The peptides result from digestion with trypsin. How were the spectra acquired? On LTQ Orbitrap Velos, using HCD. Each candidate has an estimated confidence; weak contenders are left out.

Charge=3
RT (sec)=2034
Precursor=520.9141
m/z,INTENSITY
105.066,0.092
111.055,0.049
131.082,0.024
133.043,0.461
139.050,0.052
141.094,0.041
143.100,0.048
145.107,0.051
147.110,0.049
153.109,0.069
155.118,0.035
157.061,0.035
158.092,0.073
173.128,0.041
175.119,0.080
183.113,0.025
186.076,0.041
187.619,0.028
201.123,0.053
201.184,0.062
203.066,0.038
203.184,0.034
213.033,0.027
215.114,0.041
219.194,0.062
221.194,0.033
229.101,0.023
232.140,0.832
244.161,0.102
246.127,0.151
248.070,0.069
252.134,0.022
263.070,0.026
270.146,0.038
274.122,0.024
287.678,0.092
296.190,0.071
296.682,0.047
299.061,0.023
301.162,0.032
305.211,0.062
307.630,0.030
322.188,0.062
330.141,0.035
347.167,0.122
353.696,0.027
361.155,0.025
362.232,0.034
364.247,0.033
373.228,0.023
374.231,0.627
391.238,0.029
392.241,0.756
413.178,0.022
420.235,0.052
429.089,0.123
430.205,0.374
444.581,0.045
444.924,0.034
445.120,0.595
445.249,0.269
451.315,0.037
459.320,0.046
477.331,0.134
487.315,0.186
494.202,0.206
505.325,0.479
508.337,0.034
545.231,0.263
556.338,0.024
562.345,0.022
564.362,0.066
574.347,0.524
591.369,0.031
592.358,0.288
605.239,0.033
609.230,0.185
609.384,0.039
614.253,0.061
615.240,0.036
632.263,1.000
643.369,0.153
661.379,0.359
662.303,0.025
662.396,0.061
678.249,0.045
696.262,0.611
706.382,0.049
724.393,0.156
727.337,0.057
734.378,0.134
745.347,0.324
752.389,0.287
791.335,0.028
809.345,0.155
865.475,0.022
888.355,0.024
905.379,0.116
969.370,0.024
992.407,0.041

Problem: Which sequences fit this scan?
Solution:
1. (+304.21)-SLSC(+57.02)LSDM(+15.99)DGR [0.99]

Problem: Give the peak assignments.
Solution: 133.043 -> imm(C(cam)) | 158.092 -> y1-NH3 | 173.128 -> internal-LS-CO | 175.119 -> y1 | 183.113 -> internal-LS-H2O | 201.123 -> internal-LS | 203.066 -> internal-SD | 215.114 -> y2-NH3 | 232.140 -> y2 | 246.127 -> internal-C(+57.02)L-CO | 248.070 -> internal-SC(+57.02) | 263.070 -> internal-DM(+15.99) | 274.122 -> internal-C(+57.02)L | 305.211 -> cleaved tag | 330.141 -> y3-NH3 | 347.167 -> y3 | 361.155 -> internal-LSC(+57.02) | 364.247 -> a1 | 392.241 -> b1 | 430.205 -> y4-CH4SO | 477.331 -> a2 | 487.315 -> b2-H2O | 494.202 -> y4 | 505.325 -> b2 | 545.231 -> y5-CH4SO | 564.362 -> a3 | 574.347 -> b3-H2O | 592.358 -> b3 | 609.230 -> y5 | 632.263 -> y6-CH4SO | 678.249 -> y6-H2O | 696.262 -> y6 | 724.393 -> a4 | 734.378 -> b4-H2O | 745.347 -> y7-CH4SO | 752.389 -> b4 | 791.335 -> y7-H2O | 809.345 -> y7 | 865.475 -> b5 | 905.379 -> y8-CH4SO | 969.370 -> y8 | 992.407 -> y9-CH4SO

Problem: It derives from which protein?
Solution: Protein phosphatase 1 regulatory subunit (Ppp1r3d, D3ZZ26, Rattus norvegicus), residues 23 to 33.